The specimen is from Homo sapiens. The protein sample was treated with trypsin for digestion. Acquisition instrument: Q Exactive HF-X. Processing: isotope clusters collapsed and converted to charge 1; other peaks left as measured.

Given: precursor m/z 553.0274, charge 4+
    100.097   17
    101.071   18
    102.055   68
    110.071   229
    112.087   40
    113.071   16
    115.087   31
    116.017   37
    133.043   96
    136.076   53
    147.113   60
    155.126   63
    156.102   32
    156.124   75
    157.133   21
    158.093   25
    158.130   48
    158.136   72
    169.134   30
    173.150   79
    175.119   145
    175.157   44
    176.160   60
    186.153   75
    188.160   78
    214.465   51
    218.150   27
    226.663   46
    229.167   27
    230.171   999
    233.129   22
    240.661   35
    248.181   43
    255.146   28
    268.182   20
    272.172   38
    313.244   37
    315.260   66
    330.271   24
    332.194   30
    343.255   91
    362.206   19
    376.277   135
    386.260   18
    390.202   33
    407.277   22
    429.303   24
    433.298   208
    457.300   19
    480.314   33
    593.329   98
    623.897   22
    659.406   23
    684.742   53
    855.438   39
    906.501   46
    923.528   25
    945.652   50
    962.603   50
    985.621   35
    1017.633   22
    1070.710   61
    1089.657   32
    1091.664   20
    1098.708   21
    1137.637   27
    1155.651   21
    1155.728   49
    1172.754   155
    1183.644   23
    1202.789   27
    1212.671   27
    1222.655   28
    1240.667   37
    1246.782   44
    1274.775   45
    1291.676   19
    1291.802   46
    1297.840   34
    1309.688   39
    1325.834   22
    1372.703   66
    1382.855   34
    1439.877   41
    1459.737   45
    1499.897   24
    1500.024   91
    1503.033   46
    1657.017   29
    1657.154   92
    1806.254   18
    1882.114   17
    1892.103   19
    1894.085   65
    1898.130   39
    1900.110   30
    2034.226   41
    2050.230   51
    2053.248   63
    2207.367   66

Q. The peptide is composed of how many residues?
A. The peptide has 15 residues.

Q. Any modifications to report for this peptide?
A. Yes, record a TMT 6/10/11-plex tag on the N-terminus, carbamidomethylation on C10, carbamidomethylation on C13 and a TMT 6/10/11-plex tag on K15.

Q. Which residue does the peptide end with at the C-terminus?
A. K, lysine.

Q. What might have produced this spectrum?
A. [TMT6plex]-IHTGERPYGC[Carbamidomethyl]SEC[Carbamidomethyl]GK[TMT6plex]
Assignment confidence: very strong

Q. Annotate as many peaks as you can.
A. 376.277 is y1 | 433.298 is y2 | 593.329 is y3 | 343.255 is b1 | 480.314 is b2 | 240.661 is b2^2 | 923.528 is b6 | 1183.644 is b8 | 1240.667 is b9 | 906.501 is b6-17 | 1222.655 is b9-18 | 315.260 is a1 | 1155.651 is a8 | 1212.671 is a9 | 102.055 is immonium E | 110.071 is immonium H | 112.087 is immonium R-17 | 133.043 is immonium C(cam) | 136.076 is immonium Y | 230.171 is whole tag

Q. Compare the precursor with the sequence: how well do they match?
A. theoretical_mz=553.0278; error=-0.7 ppm.

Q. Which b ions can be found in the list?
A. b1, b2, b6, b8 and b9.